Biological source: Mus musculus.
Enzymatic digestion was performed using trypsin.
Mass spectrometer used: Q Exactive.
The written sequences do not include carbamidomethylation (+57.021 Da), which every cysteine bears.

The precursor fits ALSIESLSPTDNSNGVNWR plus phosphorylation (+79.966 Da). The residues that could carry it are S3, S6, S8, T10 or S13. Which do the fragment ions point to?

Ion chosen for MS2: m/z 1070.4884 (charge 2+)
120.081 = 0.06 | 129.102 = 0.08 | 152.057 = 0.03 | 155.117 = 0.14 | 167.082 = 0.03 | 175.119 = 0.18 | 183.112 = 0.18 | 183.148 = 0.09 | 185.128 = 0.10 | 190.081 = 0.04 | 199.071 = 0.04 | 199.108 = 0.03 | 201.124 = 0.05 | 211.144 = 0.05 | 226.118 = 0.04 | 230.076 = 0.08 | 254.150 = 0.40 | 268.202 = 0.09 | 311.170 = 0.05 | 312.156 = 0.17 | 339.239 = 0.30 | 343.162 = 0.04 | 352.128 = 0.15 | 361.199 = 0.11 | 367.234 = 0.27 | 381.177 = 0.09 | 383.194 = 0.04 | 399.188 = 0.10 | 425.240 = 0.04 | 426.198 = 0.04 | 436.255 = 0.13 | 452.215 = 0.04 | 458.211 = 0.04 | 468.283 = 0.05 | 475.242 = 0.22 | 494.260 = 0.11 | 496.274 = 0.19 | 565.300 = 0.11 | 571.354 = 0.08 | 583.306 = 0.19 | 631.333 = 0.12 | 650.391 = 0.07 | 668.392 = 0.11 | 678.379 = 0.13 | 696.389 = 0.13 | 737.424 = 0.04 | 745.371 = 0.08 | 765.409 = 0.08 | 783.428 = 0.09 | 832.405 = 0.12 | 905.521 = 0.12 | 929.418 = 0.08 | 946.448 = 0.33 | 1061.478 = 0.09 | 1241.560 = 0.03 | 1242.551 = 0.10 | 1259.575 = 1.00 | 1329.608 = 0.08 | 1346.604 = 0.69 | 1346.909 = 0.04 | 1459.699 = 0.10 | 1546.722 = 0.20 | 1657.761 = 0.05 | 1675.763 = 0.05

b3 at 352.128, y14 at 1546.722 and y15 at 1675.763 can be matched with the modification on S3, but not with it on S6. Localization to S3 is in line with b3 at 352.128, y12 at 1346.604 and y14 at 1546.722; localization to S8 is not. With the modification on S3 there is a fit to y11 at 1259.575, y12 at 1346.604 and y14 at 1546.722; with it on T10 there is not. The site is S3, that is, ALS(ph)IESLSPTDNSNGVNWR.

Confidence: 99%
What each peak is: 175.119 = y1, 183.112 = int. SL-H2O, 185.128 = b2, 199.108 = int. PT, 201.124 = int. SL, 230.076 = int. DN, 254.150 = b3-H3PO4, 352.128 = b3, 361.199 = y2, 367.234 = b4-H3PO4, 458.211 = y3-NH3, 475.242 = y3, 496.274 = b5-H3PO4, 583.306 = b6-H3PO4, 631.333 = y5, 696.389 = b7-H3PO4, 745.371 = y6, 783.428 = b8-H3PO4, 832.405 = y7, 929.418 = y8-NH3, 946.448 = y8, 1061.478 = y9, 1241.560 = y11-H2O, 1242.551 = y11-NH3, 1259.575 = y11, 1346.604 = y12, 1459.699 = y13, 1546.722 = y14, 1657.761 = y15-H2O, 1675.763 = y15